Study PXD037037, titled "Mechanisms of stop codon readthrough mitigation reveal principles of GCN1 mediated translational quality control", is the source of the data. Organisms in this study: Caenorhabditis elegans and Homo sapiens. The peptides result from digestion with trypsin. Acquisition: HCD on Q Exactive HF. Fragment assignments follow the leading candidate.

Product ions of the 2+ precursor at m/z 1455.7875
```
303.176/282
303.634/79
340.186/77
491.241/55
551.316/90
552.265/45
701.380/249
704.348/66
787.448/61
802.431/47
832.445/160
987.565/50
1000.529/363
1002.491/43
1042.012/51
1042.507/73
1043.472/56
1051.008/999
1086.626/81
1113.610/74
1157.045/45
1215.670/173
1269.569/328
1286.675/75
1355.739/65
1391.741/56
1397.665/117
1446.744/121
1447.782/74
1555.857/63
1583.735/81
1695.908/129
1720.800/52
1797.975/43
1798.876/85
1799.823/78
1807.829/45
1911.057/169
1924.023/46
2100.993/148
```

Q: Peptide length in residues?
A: It contains 26 residues.

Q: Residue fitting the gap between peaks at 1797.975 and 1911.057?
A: A residue mass of 113.084, that of leucine or isoleucine (L/I), matches the observed gap of 113.082.

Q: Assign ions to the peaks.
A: 1000.529 [y9], 701.380 [y6], 1215.670 [b11], 1911.057 [b17], 1695.908 [y15], 551.316 [b5], 1086.626 [b10], 1286.675 [y23 2+], 1113.610 [y10], 1355.739 [y12], 1555.857 [b14], 787.448 [b7], 1391.741 [y25 2+], 491.241 [y4], 987.565 [b9], 802.431 [y7], 1924.023 [y17], 1797.975 [b16]

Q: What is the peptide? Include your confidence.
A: KPLPDHVSIVEPKDEILPTTPISEQK
Posterior probability: 0.99